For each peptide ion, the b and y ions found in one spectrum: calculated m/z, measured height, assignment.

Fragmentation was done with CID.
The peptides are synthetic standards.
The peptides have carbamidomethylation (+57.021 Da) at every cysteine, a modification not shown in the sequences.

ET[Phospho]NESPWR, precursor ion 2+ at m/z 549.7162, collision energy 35
m/z=175.12, abundance=90, annotation=y1 / m/z=311.06, abundance=10, annotation=b2 / m/z=361.20, abundance=90, annotation=y2 / m/z=394.69, abundance=20, annotation=y6++ / m/z=425.11, abundance=10, annotation=b3
m/z=458.25, abundance=1000, annotation=y3 / m/z=485.19, abundance=30, annotation=y7++ / m/z=545.28, abundance=210, annotation=y4 / m/z=641.18, abundance=40, annotation=b5 / m/z=674.33, abundance=50, annotation=y5
m/z=788.37, abundance=40, annotation=y6 / m/z=924.31, abundance=10, annotation=b7

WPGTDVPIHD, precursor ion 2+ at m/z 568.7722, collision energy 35
m/z=271.10, abundance=156, annotation=y2 / m/z=284.14, abundance=91, annotation=b2 / m/z=341.16, abundance=52, annotation=b3 / m/z=348.17, abundance=65, annotation=y6++ / m/z=384.19, abundance=26, annotation=y3
m/z=398.70, abundance=13, annotation=y7++ / m/z=427.21, abundance=13, annotation=y8++ / m/z=442.21, abundance=39, annotation=b4 / m/z=475.73, abundance=480, annotation=y9++ / m/z=481.24, abundance=1000, annotation=y4
m/z=502.25, abundance=403, annotation=b9++ / m/z=557.24, abundance=169, annotation=b5 / m/z=580.31, abundance=286, annotation=y5 / m/z=656.30, abundance=117, annotation=b6 / m/z=695.34, abundance=143, annotation=y6
m/z=753.36, abundance=13, annotation=b7 / m/z=796.38, abundance=195, annotation=y7 / m/z=853.41, abundance=286, annotation=y8 / m/z=866.44, abundance=299, annotation=b8 / m/z=950.46, abundance=273, annotation=y9

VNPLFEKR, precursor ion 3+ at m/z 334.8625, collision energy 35
m/z=175.12, abundance=30, annotation=y1 / m/z=214.12, abundance=190, annotation=b2 / m/z=290.17, abundance=20, annotation=y4++ / m/z=303.21, abundance=10, annotation=y2 / m/z=395.23, abundance=1000, annotation=y6++
m/z=452.26, abundance=150, annotation=y7++

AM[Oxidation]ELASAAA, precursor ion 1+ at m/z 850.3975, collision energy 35
m/z=390.20, abundance=63, annotation=y5 / m/z=461.21, abundance=42, annotation=b4 / m/z=503.28, abundance=11, annotation=y6 / m/z=532.24, abundance=168, annotation=b5 / m/z=619.28, abundance=95, annotation=b6
m/z=632.33, abundance=21, annotation=y7 / m/z=690.31, abundance=748, annotation=b7 / m/z=761.35, abundance=1000, annotation=b8 / m/z=779.36, abundance=21, annotation=y8

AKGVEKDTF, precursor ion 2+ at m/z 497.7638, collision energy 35
m/z=166.09, abundance=40, annotation=y1 / m/z=200.14, abundance=180, annotation=b2 / m/z=243.14, abundance=10, annotation=b5++ / m/z=267.13, abundance=70, annotation=y2 / m/z=356.23, abundance=70, annotation=b4
m/z=364.70, abundance=30, annotation=b7++ / m/z=382.16, abundance=40, annotation=y3 / m/z=398.20, abundance=50, annotation=y7++ / m/z=415.22, abundance=210, annotation=b8++ / m/z=462.25, abundance=400, annotation=y8++
m/z=485.27, abundance=150, annotation=b5 / m/z=510.26, abundance=70, annotation=y4 / m/z=613.37, abundance=60, annotation=b6 / m/z=639.30, abundance=220, annotation=y5 / m/z=728.39, abundance=90, annotation=b7
m/z=738.37, abundance=80, annotation=y6 / m/z=795.39, abundance=1000, annotation=y7 / m/z=829.44, abundance=90, annotation=b8

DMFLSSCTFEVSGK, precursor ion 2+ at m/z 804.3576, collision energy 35
m/z=247.07, abundance=90, annotation=b2 / m/z=291.17, abundance=230, annotation=y3 / m/z=384.20, abundance=50, annotation=y7++ / m/z=390.23, abundance=170, annotation=y4 / m/z=394.14, abundance=450, annotation=b3
m/z=464.22, abundance=40, annotation=y8++ / m/z=507.23, abundance=270, annotation=b4 / m/z=519.28, abundance=190, annotation=y5 / m/z=551.25, abundance=60, annotation=y10++ / m/z=594.26, abundance=180, annotation=b5
m/z=607.79, abundance=70, annotation=y11++ / m/z=666.35, abundance=180, annotation=y6 / m/z=681.29, abundance=650, annotation=b6 / m/z=746.84, abundance=140, annotation=y13++ / m/z=767.39, abundance=370, annotation=y7
m/z=841.32, abundance=50, annotation=b7 / m/z=927.42, abundance=280, annotation=y8 / m/z=942.37, abundance=80, annotation=b8 / m/z=1014.46, abundance=530, annotation=y9 / m/z=1089.44, abundance=80, annotation=b9
m/z=1101.49, abundance=1000, annotation=y10 / m/z=1214.57, abundance=330, annotation=y11 / m/z=1218.48, abundance=120, annotation=b10 / m/z=1317.55, abundance=250, annotation=b11 / m/z=1361.64, abundance=60, annotation=y12
m/z=1404.58, abundance=100, annotation=b12 / m/z=1461.60, abundance=50, annotation=b13

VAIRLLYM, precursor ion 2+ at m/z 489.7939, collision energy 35
m/z=150.06, abundance=96, annotation=y1 / m/z=171.11, abundance=38, annotation=b2 / m/z=277.19, abundance=19, annotation=b5++ / m/z=313.12, abundance=865, annotation=y2 / m/z=404.74, abundance=19, annotation=y6++
m/z=415.27, abundance=212, annotation=b7++ / m/z=426.21, abundance=77, annotation=y3 / m/z=440.30, abundance=58, annotation=b4 / m/z=539.29, abundance=38, annotation=y4 / m/z=553.38, abundance=38, annotation=b5
m/z=666.47, abundance=1000, annotation=b6 / m/z=695.39, abundance=58, annotation=y5 / m/z=808.47, abundance=135, annotation=y6 / m/z=829.53, abundance=442, annotation=b7

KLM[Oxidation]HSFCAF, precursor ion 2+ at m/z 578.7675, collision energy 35
m/z=166.09, abundance=10, annotation=y1 / m/z=237.12, abundance=30, annotation=y2 / m/z=263.64, abundance=30, annotation=b4++ / m/z=380.69, abundance=20, annotation=b6++ / m/z=389.22, abundance=40, annotation=b3
m/z=397.15, abundance=60, annotation=y3 / m/z=460.71, abundance=290, annotation=b7++ / m/z=496.23, abundance=1000, annotation=b8++ / m/z=526.28, abundance=70, annotation=b4 / m/z=544.22, abundance=30, annotation=y4
m/z=613.31, abundance=40, annotation=b5 / m/z=631.25, abundance=20, annotation=y5 / m/z=760.38, abundance=110, annotation=b6 / m/z=768.31, abundance=70, annotation=y6 / m/z=915.35, abundance=20, annotation=y7
m/z=920.41, abundance=70, annotation=b7 / m/z=991.45, abundance=40, annotation=b8 / m/z=1028.43, abundance=30, annotation=y8

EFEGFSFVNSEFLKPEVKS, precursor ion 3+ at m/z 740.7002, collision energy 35
m/z=234.14, abundance=20, annotation=y2 / m/z=277.12, abundance=120, annotation=b2 / m/z=333.21, abundance=70, annotation=y3 / m/z=474.28, abundance=30, annotation=y8++ / m/z=538.80, abundance=20, annotation=y9++
m/z=559.31, abundance=160, annotation=y5 / m/z=582.32, abundance=130, annotation=y10++ / m/z=610.25, abundance=220, annotation=b5 / m/z=639.34, abundance=250, annotation=y11++ / m/z=687.40, abundance=50, annotation=y6
m/z=688.87, abundance=460, annotation=y12++ / m/z=697.28, abundance=190, annotation=b6 / m/z=762.41, abundance=1000, annotation=y13++ / m/z=844.35, abundance=90, annotation=b7 / m/z=943.42, abundance=30, annotation=b8
m/z=944.44, abundance=50, annotation=b16++ / m/z=947.56, abundance=30, annotation=y8 / m/z=993.98, abundance=70, annotation=b17++ / m/z=1046.03, abundance=20, annotation=y18++ / m/z=1057.46, abundance=10, annotation=b9

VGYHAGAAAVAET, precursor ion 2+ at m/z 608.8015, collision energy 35
m/z=249.11, abundance=40, annotation=y2 / m/z=320.16, abundance=50, annotation=b3 / m/z=364.18, abundance=10, annotation=b8++ / m/z=399.70, abundance=30, annotation=b9++ / m/z=419.21, abundance=50, annotation=y4
m/z=449.23, abundance=130, annotation=b10++ / m/z=457.22, abundance=30, annotation=b4 / m/z=484.75, abundance=210, annotation=b11++ / m/z=490.25, abundance=80, annotation=y5 / m/z=528.26, abundance=20, annotation=b5
m/z=530.76, abundance=30, annotation=y11++ / m/z=549.27, abundance=1000, annotation=b12++ / m/z=559.27, abundance=70, annotation=y12++ / m/z=561.29, abundance=50, annotation=y6 / m/z=585.28, abundance=60, annotation=b6
m/z=656.32, abundance=40, annotation=b7 / m/z=689.35, abundance=10, annotation=y8 / m/z=727.35, abundance=60, annotation=b8 / m/z=760.38, abundance=20, annotation=y9 / m/z=798.39, abundance=140, annotation=b9
m/z=897.46, abundance=410, annotation=b10 / m/z=968.49, abundance=220, annotation=b11 / m/z=1097.54, abundance=40, annotation=b12